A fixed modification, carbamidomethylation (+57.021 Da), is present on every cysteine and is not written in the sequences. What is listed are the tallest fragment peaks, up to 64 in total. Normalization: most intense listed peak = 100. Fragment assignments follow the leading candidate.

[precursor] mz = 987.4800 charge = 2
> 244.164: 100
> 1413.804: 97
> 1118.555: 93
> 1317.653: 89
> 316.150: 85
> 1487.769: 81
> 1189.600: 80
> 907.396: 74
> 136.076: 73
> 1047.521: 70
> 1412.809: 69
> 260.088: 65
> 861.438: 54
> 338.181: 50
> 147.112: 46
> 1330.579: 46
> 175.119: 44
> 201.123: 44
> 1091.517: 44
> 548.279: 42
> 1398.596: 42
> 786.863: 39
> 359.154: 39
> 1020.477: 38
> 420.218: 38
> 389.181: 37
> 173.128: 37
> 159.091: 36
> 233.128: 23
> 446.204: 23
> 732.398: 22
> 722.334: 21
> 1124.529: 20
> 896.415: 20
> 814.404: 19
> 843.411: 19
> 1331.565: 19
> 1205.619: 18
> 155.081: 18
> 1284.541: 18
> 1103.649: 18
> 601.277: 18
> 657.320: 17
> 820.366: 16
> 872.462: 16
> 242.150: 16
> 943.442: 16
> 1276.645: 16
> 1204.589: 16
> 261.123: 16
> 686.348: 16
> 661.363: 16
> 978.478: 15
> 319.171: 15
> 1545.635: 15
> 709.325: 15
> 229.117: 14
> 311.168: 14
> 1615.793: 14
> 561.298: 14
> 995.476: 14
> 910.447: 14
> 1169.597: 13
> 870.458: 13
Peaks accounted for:
175.119,y1+
319.171,y3+
420.218,y4+
548.279,y5+
661.363,y6+
732.398,y7+
861.438,y8+
1047.521,y9+
1118.555,y10+
1189.600,y11+
1317.653,y12+
1487.769,y14+
1615.793,y15+
260.088,b3+
359.154,b4+
657.320,b7+
978.478,p-H2O++
159.091,immonium W
Match: SGDVQGLQAAWEALQTSGR
ID confidence: fairly high
Other possibilities: none in contention
Modified residues: none
Calculated monoisotopic mass: 1972.9603 Da
Intensity explained: 37%
Bond coverage: 14 of 18
Protein: UPF0696 protein C11orf68 (C11orf68, Q9H3H3)
Protein's organism: Homo sapiens
Observed mass: 1972.945 Da
Residues the ladder does not order: S1-D3, G6-L7, S17-G18

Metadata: The sample originates from Homo sapiens. Experimental condition: material: cultured cells; medium: RPMI 1640 with 10% fetal calf serum. The peptide ions were fragmented by HCD.